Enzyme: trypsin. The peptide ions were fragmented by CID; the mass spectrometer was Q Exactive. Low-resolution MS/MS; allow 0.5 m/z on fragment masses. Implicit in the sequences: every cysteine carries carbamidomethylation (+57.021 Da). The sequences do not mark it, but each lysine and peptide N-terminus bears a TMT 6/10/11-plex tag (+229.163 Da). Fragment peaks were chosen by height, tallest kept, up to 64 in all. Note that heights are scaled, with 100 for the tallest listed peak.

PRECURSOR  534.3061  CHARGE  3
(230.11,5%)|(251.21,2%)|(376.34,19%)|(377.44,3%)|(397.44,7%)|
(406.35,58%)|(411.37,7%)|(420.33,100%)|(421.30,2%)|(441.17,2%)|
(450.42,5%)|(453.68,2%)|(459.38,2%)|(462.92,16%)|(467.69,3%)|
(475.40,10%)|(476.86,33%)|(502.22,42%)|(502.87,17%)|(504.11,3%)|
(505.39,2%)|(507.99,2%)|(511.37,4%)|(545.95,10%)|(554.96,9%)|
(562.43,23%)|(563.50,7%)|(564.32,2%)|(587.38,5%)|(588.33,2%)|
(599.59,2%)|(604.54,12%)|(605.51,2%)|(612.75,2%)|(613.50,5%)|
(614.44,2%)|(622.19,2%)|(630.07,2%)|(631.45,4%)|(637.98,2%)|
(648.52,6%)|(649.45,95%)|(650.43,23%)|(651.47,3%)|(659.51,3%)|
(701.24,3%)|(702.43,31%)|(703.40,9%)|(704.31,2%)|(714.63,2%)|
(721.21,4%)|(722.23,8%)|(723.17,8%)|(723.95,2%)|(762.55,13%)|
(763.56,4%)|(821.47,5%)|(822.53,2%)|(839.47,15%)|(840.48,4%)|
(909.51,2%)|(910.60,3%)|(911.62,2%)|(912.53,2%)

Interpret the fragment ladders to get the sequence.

Converting the precursor at m/z 534.3061 (3+) to neutral mass gives 1599.896 Da.

The y ions, taken from the C-terminus, build up from water plus a proton (19.018):
y1 376.34: +357.32 = K(+229.16)
y2 475.40: +99.06 = V
y3 562.43: +87.03 = S
y4 649.45: +87.02 = S
y5 762.55: +113.10 = L/I
From the last y ion to the whole peptide (MH+): 838.35 = residues left unassigned

With a proton (1.007) as the starting point, the b ladder from the N-terminus reads:
b2 459.38: +458.37 = a gap that may be D + N, or Q + T, after taking off the terminal +229.16 (this step gives no order)
b3 587.38: +128.00 = Q
b4 702.43: +115.05 = D
b5 839.47: +137.04 = H

From these steps alone: [458.37]QDHLSSVK. Each L may be isoleucine.

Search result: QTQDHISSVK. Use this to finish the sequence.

Gap 458.37 -> [TMT6plex]-QT (458.269)
Total: 1599.899 Da calculated, 1599.896 Da from the precursor.

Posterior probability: 0.99
Fragment matches: y1 at 376.34, y1 isotope at 377.44, b5(2+) at 420.33, y6(2+) at 450.42, b2 at 459.38, y2 at 475.40, b6(2+) at 476.86, b8-H2O(2+) at 554.96, y3 at 562.43, y3 isotope at 563.50, b3 at 587.38, b3 isotope at 588.33, b9-H2O(2+) at 604.54, y4-H2O at 631.45, y4 at 649.45, y4 isotope at 650.43, b4 at 702.43, b4 isotope at 703.40, y5 at 762.55, y5 isotope at 763.56, b5-H2O at 821.47, b5-H2O isotope at 822.53, b5 at 839.47, b5 isotope at 840.48